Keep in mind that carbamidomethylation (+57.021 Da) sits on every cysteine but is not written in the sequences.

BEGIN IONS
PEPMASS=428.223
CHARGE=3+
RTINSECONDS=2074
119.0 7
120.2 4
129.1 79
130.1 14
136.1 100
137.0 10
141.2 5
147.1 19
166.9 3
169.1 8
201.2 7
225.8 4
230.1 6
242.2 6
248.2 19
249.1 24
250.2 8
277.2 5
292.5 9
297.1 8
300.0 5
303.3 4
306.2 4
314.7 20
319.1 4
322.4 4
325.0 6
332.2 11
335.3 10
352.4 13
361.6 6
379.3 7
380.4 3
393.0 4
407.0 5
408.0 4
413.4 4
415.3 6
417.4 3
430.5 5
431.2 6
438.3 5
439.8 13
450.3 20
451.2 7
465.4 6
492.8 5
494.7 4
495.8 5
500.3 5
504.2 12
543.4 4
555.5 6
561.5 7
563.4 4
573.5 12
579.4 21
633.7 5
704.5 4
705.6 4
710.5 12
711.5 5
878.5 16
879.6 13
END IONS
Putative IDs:
#1 YLKPAMEAMTK (prob. 99%)
PTMs: none | Formula: C57H95N13O16S2 | Theoretical neutral mass: 1281.6461 Da | Explained intensity: 56% | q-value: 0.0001 | Measured neutral mass: 1281.647 Da
Peaks accounted for:
129.1,y1-H2O+
136.1,Imm-Y
147.1,y1+
248.2,y2+
249.1,a2+
277.2,b2+
379.3,y3+
417.4,b7++
439.8,y8++
450.3,y4+
451.2,y4+ isotope
504.2,y9++
573.5,b5+
579.4,y5+
704.5,b6+
710.5,y6+
711.5,y6+ isotope
878.5,y8+

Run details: The sample material stems from Methylorubrum extorquens PA1. Conditions of this sample: strain: PA1; material: bacterial cells. Enzymatic digestion was performed using trypsin. Fragmentation: HCD; instrument: Orbitrap Fusion. Fragment masses are of low resolution, good to about 0.5 m/z.